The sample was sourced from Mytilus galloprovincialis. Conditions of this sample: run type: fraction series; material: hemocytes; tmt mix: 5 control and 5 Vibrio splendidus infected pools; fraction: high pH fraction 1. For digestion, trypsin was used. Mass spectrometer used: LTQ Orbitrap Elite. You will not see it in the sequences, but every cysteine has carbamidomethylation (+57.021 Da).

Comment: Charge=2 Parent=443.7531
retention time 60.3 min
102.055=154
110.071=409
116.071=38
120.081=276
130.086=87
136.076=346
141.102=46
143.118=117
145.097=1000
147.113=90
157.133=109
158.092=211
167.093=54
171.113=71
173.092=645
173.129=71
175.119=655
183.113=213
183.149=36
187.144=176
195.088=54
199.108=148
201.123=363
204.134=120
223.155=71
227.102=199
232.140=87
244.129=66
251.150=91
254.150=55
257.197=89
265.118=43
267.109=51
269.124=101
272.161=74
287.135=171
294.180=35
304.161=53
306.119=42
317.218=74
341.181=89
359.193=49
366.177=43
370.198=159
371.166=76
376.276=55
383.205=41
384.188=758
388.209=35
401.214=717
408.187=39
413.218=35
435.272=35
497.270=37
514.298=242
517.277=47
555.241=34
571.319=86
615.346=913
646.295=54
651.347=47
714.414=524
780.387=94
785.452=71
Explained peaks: 175.119 [y1 +R] | 304.161 [y2 +E] | 401.214 [y3 +P] | 514.298 [y4 +I] | 615.346 [y5 +T] | 714.414 [y6 +V] | 785.452 [y7 +A] | 173.092 [b2 +TA] | 272.161 [b3 +V] | 158.092 [y1-NH3] | 287.135 [y2-NH3] | 383.205 [y3-H2O] | 384.188 [y3-NH3] | 497.270 [y4-NH3] | 254.150 [b3-H2O] | 145.097 [a2] | 143.118 [internal AV-CO] | 171.113 [internal AV] | 173.129 [internal VT-CO] | 183.113 [internal VT-H2O] | 199.108 [internal PE-CO] | 201.123 [internal VT] | 227.102 [internal PE] | 102.055 [imm. E]
Best candidate: TAVTIPER (confident)
Mods: none
Mass error: -0.4 ppm
Bond coverage: 7 of 7
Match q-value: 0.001
From protein: Uncharacterized protein (MGAL_10B058180, A0A8B6GBU1)
Residues: 311-318
Observed mass: 885.492 Da